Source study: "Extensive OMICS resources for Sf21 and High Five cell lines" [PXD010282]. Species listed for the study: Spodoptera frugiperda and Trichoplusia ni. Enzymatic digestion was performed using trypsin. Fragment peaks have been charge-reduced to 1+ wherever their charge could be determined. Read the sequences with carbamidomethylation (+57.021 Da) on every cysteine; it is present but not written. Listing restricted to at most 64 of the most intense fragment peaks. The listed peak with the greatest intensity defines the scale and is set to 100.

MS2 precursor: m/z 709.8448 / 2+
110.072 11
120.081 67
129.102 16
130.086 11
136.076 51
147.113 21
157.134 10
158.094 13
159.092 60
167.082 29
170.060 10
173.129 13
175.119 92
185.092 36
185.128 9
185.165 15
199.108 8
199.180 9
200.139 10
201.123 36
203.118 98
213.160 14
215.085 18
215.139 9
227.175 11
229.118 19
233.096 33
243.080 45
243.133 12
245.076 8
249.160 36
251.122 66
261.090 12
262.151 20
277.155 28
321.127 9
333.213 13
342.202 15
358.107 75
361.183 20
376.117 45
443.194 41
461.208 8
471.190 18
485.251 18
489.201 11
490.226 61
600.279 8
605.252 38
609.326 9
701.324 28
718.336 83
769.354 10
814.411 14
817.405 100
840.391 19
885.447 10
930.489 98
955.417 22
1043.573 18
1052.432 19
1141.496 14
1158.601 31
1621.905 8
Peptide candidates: {"EMDILVLDEADR": "99%"}
Mods: none
Elemental formula: C59H99N15O23S
Calculated mass: 1417.6759 Da
Bonds covered: 9 of 11
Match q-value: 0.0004
Precursor neutral mass: 1417.675 Da
Fragment annotation: 158.094: y1-NH3+ | 175.119: y1+ | 185.165: internal LV-CO | 199.180: internal IL-CO | 201.123: internal DI-CO | 213.160: internal LV | 227.175: internal IL | 229.118: internal DI | 233.096: a2+ | 243.080: b2-H2O+ | 245.076: internal DE | 261.090: b2+ | 342.202: internal DIL | 358.107: b3-H2O+ | 361.183: y3+ | 376.117: b3+ | 461.208: a4+ | 471.190: b4-H2O+ | 489.201: b4+ | 490.226: y4+ | 605.252: y5+ | 718.336: y6+ | 817.405: y7+ | 930.489: y8+ | 1043.573: y9+ | 1158.601: y10+